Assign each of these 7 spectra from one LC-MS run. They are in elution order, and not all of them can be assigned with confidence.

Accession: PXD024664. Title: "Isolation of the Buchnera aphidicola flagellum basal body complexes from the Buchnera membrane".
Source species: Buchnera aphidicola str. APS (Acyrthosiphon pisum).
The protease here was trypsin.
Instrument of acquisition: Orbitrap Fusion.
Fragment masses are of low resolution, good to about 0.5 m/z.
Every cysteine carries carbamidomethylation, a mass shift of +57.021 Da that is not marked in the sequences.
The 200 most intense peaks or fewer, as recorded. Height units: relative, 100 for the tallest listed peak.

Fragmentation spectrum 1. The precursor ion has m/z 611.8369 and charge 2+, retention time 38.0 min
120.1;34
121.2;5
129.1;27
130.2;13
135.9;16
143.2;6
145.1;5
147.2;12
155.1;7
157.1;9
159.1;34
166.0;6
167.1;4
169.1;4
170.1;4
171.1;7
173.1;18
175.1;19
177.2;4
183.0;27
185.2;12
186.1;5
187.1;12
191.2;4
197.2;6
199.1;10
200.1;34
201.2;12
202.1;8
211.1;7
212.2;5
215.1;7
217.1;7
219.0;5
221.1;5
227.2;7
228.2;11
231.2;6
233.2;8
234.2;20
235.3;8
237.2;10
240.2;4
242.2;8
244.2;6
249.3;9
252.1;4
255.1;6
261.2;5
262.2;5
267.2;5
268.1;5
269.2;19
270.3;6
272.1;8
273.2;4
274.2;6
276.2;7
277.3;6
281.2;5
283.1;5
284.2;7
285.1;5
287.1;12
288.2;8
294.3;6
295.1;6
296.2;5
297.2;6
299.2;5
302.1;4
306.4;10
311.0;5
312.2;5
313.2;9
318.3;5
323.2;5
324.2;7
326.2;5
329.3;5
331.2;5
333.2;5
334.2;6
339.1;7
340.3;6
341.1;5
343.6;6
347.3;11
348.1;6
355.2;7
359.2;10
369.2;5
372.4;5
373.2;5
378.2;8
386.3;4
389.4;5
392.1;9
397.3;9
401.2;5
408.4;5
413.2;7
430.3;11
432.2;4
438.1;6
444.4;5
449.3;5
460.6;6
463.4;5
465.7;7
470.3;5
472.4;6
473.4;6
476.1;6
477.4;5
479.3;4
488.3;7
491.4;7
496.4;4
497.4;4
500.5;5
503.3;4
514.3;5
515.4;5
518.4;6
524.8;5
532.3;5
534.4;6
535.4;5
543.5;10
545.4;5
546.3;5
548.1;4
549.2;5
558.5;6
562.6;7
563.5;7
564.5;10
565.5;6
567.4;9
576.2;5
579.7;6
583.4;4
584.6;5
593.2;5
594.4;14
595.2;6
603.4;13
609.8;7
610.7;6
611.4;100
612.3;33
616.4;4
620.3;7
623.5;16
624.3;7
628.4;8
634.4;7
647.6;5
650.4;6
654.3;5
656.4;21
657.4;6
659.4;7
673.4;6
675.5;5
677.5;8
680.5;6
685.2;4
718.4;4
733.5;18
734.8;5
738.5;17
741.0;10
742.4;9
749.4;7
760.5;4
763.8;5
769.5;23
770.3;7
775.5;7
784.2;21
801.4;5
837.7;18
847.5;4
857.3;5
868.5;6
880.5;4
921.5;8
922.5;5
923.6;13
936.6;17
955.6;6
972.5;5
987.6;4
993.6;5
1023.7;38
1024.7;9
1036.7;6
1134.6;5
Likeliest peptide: none found

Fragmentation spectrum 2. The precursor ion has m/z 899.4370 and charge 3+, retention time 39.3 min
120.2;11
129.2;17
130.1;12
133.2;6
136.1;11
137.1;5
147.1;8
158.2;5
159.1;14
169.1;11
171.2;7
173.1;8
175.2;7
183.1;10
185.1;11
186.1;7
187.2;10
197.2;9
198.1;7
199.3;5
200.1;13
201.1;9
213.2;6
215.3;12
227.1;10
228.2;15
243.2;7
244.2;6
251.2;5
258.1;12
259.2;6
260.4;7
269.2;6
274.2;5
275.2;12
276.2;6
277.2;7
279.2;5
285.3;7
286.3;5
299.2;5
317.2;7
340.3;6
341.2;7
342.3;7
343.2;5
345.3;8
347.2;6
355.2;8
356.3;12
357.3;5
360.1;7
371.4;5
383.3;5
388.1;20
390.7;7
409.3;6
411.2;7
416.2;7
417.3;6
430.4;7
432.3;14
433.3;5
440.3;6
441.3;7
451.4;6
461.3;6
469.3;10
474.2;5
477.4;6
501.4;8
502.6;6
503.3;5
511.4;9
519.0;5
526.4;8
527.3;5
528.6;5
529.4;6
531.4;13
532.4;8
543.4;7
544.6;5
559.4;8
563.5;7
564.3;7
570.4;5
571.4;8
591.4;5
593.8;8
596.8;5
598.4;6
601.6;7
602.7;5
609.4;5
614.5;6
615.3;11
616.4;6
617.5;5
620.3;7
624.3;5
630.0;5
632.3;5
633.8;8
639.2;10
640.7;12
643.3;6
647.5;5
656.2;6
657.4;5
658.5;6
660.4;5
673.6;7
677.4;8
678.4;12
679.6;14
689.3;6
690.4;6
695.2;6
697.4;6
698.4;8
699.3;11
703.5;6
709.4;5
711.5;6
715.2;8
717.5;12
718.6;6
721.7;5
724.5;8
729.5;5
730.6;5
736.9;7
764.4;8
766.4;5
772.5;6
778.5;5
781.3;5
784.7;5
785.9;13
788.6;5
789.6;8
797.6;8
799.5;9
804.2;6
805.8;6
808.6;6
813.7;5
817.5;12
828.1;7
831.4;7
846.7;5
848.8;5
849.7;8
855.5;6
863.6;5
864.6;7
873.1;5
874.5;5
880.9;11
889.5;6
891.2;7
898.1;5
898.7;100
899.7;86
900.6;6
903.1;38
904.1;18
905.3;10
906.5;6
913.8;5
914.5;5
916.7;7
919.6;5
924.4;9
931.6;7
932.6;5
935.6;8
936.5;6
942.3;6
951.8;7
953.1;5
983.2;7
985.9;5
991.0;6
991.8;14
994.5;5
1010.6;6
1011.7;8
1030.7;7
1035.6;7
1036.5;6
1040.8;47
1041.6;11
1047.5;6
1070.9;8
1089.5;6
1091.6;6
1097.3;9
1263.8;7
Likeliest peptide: unidentified

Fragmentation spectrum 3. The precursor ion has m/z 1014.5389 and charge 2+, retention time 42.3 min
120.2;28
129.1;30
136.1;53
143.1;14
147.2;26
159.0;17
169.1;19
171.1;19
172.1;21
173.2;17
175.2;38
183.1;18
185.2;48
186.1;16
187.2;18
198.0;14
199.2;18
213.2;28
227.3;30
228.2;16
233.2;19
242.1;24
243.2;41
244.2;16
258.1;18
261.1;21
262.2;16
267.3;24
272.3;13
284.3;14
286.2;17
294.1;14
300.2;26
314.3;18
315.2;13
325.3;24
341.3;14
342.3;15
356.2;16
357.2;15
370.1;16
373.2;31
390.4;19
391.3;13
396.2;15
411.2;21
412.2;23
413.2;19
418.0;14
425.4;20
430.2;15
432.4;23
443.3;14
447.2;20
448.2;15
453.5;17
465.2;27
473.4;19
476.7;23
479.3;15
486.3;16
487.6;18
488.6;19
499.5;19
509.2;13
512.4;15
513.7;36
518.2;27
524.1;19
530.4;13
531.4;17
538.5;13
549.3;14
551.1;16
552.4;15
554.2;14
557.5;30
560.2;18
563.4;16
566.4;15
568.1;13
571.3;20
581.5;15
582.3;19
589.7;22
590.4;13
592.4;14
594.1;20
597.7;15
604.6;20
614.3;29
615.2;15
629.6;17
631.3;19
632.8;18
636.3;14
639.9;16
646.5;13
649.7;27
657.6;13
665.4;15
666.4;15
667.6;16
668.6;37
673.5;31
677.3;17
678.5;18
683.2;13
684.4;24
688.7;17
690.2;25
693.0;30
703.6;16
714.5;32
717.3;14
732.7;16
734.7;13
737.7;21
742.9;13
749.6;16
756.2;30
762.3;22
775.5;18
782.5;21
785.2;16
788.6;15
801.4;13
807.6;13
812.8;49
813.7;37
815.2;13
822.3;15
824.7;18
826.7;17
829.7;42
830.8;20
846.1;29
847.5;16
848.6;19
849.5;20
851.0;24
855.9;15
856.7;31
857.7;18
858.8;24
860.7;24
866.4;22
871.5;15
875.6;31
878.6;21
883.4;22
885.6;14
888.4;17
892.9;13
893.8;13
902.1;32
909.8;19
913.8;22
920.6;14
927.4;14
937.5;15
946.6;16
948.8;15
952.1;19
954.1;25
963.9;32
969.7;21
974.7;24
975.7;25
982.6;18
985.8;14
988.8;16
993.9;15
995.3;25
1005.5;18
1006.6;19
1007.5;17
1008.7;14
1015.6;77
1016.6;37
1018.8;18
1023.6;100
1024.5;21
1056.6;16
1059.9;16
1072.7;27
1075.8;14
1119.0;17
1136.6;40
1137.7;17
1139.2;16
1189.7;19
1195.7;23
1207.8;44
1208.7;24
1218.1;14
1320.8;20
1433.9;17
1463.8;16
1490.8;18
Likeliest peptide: unassigned

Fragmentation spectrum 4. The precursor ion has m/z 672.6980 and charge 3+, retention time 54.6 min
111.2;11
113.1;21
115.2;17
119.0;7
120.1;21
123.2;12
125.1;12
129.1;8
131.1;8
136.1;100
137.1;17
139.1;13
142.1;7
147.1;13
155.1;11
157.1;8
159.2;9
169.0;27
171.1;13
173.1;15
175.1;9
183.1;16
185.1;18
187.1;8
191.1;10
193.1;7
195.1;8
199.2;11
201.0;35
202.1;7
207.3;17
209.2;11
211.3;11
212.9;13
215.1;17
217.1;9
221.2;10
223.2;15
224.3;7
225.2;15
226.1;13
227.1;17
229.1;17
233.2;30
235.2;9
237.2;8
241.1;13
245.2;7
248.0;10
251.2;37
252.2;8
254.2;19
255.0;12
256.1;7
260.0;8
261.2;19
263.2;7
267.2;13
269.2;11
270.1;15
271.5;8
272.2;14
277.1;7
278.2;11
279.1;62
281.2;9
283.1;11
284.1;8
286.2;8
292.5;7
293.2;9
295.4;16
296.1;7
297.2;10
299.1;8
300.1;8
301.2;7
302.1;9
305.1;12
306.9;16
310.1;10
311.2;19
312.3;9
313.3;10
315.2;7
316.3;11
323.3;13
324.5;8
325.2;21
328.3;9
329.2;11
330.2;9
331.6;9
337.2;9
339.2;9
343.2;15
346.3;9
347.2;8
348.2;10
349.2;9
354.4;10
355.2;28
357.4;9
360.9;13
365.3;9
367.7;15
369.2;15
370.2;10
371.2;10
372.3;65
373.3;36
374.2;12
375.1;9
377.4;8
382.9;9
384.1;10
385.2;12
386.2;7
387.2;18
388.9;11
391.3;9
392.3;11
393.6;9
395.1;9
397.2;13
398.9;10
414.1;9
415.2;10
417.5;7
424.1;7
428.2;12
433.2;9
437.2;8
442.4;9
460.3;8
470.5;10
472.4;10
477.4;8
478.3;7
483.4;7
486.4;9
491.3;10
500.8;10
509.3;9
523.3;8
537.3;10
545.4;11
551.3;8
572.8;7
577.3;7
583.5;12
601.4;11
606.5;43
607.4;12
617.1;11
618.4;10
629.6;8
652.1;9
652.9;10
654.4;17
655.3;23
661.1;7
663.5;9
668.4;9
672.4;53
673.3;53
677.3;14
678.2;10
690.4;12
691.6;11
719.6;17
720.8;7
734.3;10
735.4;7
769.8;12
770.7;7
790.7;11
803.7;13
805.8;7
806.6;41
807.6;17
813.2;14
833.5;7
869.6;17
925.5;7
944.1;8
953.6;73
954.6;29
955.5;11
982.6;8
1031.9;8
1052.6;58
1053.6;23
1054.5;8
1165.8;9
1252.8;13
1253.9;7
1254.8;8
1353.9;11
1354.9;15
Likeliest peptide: YDLSAITSIVFSLPHPQK, probability 99%
Modifications: none | Calculated monoisotopic mass: 2015.0728 Da | Explained intensity: 27%
Marked peaks: 120.1 = imm. F, 136.1 = imm. Y, 251.2 = a(2), 261.2 = b(2)-H2O, 279.1 = b(2), 372.3 = y(3), 392.3 = b(3), 491.3 = y(4)-H2O, 509.3 = y(4), 523.3 = b(10)-H2O++, 583.5 = y(10)++, 606.5 = y(5), 607.4 = y(5) isotope, 663.5 = b(6), 719.6 = y(6), 806.6 = y(7), 807.6 = y(7) isotope, 813.2 = y(15)++, 833.5 = b(8)-H2O, 869.6 = y(16)++, 953.6 = y(8), 954.6 = y(8) isotope, 1052.6 = y(9), 1053.6 = y(9) isotope, 1252.8 = y(11), 1253.9 = y(11) isotope, 1353.9 = y(12)

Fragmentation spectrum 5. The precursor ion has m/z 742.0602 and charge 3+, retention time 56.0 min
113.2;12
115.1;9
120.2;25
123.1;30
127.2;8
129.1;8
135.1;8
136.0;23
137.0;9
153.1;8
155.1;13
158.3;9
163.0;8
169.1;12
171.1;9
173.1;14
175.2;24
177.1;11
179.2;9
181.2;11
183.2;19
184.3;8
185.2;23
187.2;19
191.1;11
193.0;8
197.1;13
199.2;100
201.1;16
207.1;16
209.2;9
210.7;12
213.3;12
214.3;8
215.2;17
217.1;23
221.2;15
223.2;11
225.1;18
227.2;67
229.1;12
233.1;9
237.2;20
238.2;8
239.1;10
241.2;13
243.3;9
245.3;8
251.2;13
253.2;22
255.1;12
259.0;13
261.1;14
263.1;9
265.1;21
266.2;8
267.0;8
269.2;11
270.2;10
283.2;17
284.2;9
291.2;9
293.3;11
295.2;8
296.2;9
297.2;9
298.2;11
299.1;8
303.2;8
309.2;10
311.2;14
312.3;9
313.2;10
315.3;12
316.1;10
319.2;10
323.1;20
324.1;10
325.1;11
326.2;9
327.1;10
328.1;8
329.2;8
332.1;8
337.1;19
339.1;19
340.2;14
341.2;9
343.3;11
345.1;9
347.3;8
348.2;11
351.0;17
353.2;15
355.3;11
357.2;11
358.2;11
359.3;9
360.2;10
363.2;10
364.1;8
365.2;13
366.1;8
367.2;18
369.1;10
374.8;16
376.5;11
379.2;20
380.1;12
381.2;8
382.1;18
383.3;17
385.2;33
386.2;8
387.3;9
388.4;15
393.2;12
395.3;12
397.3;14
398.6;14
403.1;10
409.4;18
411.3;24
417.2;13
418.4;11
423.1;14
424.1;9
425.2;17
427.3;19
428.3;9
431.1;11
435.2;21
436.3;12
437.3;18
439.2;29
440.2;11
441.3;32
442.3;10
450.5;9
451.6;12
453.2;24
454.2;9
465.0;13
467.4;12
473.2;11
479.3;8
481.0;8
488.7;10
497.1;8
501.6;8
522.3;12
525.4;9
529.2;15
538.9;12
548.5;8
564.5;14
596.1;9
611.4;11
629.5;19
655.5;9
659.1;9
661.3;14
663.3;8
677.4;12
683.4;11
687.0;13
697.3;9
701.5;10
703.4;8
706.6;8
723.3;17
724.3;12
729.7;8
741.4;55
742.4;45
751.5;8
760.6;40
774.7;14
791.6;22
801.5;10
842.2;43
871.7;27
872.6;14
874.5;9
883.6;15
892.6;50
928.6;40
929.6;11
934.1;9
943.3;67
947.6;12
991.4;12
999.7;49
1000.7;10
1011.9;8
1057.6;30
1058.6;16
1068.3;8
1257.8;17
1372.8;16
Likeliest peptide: LLLTTYFDSIEHNIEFIR, probability 99%
Modifications: none | Calculated monoisotopic mass: 2223.1576 Da | Explained intensity: 24%
Marked peaks: 120.2 = imm. F, 175.2 = y(1), 199.2 = a(2), 227.2 = b(2), 441.3 = b(4), 442.3 = b(4) isotope, 629.5 = y(10)++, 677.4 = y(5), 687.0 = y(11)++, 760.6 = y(12)++, 791.6 = y(6), 842.2 = y(13)++, 892.6 = y(14)++, 928.6 = y(7), 929.6 = y(7) isotope, 943.3 = y(15)++, 999.7 = y(16)++, 1057.6 = y(8), 1058.6 = y(8) isotope, 1257.8 = y(10), 1372.8 = y(11)

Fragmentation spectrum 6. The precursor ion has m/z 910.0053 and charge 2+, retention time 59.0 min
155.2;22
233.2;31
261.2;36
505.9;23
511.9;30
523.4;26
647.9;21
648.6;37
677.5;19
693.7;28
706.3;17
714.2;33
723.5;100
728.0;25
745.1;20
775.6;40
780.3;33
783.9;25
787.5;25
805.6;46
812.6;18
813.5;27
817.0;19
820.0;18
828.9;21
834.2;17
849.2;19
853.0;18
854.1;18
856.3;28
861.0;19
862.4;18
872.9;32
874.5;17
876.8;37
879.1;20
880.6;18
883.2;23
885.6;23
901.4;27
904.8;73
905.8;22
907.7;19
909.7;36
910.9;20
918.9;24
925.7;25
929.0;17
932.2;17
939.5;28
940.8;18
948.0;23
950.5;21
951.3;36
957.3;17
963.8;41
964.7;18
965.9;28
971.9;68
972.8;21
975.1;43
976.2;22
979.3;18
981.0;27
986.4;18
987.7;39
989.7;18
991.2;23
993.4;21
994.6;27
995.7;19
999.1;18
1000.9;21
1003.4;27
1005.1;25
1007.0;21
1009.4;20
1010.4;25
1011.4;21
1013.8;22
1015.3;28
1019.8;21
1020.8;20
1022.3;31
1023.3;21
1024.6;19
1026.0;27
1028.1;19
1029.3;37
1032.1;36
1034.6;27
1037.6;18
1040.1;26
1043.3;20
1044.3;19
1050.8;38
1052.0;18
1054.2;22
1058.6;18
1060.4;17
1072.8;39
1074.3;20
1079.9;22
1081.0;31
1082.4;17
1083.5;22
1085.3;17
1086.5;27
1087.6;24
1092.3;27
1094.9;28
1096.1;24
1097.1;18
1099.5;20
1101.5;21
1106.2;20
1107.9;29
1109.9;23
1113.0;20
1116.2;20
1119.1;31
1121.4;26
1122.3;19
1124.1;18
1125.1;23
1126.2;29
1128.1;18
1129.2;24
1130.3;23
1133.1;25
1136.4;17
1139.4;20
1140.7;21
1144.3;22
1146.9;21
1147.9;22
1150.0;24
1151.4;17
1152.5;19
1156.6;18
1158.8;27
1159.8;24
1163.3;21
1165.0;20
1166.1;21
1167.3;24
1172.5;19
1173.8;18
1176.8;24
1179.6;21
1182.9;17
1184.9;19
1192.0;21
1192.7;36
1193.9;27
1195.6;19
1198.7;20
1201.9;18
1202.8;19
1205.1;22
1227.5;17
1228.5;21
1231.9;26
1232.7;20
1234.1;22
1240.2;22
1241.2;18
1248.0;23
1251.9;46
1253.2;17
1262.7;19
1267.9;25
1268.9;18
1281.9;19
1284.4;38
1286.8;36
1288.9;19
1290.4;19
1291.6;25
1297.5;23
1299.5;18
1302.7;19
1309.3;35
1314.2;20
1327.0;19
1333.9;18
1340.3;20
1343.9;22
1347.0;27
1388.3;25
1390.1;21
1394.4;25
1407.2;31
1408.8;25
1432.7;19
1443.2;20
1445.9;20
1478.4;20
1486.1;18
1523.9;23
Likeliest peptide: IFLPGVGTASAVMDLLSK, probability 90%
Modifications: none | Calculated monoisotopic mass: 1817.9961 Da | Explained intensity: 9%
Marked peaks: 233.2 = a(2), 261.2 = b(2), 723.5 = y(15)++, 780.3 = y(16)++, 805.6 = y(7), 925.7 = b(10)-H2O, 963.8 = y(9), 964.7 = y(9) isotope, 1034.6 = y(10), 1192.7 = y(12), 1193.9 = y(12) isotope, 1445.9 = y(15)

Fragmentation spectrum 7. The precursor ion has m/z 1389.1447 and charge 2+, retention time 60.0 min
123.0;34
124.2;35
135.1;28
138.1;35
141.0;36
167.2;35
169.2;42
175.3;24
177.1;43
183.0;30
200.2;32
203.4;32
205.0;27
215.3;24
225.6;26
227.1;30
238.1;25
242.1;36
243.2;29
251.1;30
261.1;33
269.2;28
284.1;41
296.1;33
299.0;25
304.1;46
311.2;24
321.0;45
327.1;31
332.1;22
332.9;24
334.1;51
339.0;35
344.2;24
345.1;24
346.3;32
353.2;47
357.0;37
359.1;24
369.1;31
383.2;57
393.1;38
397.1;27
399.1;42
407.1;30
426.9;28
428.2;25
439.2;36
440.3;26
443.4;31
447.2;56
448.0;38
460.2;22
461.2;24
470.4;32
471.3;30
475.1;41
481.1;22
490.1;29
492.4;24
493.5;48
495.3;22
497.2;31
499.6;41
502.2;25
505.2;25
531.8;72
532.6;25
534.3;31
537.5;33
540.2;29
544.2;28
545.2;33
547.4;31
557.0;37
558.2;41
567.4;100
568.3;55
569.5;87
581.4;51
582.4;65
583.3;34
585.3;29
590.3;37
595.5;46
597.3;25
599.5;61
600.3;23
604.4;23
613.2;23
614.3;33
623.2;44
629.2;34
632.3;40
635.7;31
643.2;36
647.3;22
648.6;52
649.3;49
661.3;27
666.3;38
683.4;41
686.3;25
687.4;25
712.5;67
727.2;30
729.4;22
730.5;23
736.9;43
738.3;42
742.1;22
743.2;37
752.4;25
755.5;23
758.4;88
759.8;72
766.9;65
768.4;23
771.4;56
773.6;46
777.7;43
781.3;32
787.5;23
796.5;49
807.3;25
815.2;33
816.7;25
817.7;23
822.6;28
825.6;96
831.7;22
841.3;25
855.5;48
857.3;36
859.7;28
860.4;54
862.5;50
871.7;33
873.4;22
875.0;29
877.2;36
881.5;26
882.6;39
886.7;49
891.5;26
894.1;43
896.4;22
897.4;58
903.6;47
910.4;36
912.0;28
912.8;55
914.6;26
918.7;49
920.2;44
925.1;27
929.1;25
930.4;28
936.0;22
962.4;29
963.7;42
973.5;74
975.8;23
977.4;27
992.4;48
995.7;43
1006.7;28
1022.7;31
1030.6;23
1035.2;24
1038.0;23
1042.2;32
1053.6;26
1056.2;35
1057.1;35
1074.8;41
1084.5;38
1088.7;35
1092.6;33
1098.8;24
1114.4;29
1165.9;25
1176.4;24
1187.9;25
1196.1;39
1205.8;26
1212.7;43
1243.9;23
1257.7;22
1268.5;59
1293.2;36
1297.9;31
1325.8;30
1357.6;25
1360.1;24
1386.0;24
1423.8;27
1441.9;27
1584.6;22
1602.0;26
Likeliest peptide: SDLM[Oxidation]GEQTILCGMLQTASLLCYEK, probability 45%; or SDLMGEQTILCGM[Oxidation]LQTASLLCYEK, probability 40%
Marked peaks for the leading candidate: 175.3 = a(2), 203.4 = b(2), 439.2 = y(3), 492.4 = a(5), 599.5 = y(4), 600.3 = y(4) isotope, 649.3 = b(6), 712.5 = y(5), 777.7 = b(7), 825.6 = y(6), 894.1 = y(15)++, 912.8 = y(7), 1212.7 = y(10), 1325.8 = y(11)